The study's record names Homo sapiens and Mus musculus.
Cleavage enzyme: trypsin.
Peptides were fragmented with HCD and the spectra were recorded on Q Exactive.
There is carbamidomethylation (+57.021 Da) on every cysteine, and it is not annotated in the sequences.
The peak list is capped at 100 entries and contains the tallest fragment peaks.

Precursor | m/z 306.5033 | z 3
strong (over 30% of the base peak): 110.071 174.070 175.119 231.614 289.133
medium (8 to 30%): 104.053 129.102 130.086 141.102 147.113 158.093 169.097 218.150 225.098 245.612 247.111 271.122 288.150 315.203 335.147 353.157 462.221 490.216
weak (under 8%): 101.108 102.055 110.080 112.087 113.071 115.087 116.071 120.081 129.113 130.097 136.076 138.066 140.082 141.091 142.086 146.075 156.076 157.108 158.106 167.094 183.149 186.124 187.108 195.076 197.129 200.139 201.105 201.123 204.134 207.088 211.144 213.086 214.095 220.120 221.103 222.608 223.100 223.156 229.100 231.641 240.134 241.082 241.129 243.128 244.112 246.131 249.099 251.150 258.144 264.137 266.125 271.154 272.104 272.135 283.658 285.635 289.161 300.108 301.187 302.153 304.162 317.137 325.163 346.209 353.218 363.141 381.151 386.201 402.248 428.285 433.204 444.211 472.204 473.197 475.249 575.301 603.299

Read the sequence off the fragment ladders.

Precursor: m/z 306.5033; charge: 3+; neutral mass: 916.488 Da.

The y-ion series, read from the C-terminus, with a start of 19.018 (water plus a proton):
y1 147.113: +128.095 = K
y2 218.150: +71.037 = A
y3 315.203: +97.053 = P
y4 428.285: +113.082 = L/I
Final y -> MH+: 489.21 = an open gap

b series read N-terminus first; origin at a proton (1.007):
b2 225.098: +224.091 = possibly H + S
b3 353.157: +128.059 = Q
b4 490.216: +137.059 = H
b5 603.299: +113.083 = L/I
MH+ - H2O - last b ion: 296.19 = an open gap

The steps fix [224.091 Da]QHLPAK, where a mass stands for residues that they leave open. Mass does not tell L from I, so L stands for either.

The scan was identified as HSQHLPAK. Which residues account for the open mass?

HS accounts for the 224.091 gap (calc. 224.091).
Peptide mass: 916.488 Da (calculated).

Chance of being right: 0.99
Explained peaks: 101.11 Imm-K; 110.07 Imm-H; 129.10 y1-H2O; 130.09 y1-NH3; 147.11 y1; 158.11 y3^2; 200.14 y2-H2O; 201.12 y2-NH3; 207.09 b2-H2O; 218.15 y2; 225.10 b2; 245.61 b4^2; 302.15 b5^2; 315.20 y3; 325.16 a3; 335.15 b3-H2O; 353.16 b3; 386.20 b7^2; 428.29 y4; 462.22 a4; 472.20 b4-H2O; 490.22 b4; 575.30 a5; 603.30 b5